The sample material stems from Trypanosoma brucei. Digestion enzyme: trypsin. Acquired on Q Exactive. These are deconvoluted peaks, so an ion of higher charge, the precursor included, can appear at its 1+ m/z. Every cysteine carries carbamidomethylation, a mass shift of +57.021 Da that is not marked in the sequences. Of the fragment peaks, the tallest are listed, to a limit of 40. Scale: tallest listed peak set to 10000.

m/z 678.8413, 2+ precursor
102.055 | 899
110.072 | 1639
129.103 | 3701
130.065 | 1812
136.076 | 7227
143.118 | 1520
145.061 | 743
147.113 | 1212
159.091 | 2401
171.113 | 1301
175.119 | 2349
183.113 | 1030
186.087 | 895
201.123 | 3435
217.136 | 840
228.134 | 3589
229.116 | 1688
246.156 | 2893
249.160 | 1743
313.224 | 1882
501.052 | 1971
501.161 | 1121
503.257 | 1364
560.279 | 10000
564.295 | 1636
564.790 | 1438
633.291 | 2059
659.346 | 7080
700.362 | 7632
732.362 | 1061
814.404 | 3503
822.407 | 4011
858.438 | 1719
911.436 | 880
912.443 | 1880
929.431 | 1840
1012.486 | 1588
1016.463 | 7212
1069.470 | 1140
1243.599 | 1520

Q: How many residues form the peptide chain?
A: 13 residues long.

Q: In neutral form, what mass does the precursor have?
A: The expression (m/z − 1.00728) × 2 evaluates to 1355.668 Da.

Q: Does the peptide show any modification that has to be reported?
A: Modifications to report: none.

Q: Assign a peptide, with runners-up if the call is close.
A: IGGLSDNPEEVAR
Confidence: 99%
Runners-up: none

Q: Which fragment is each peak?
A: [(700.362, "y6"), (1016.463, "y9"), (228.134, "b3"), (814.404, "y7"), (246.156, "y2"), (175.119, "y1"), (929.431, "y8"), (143.118, "a2"), (1243.599, "y12"), (171.113, "b2"), (102.055, "imm E")]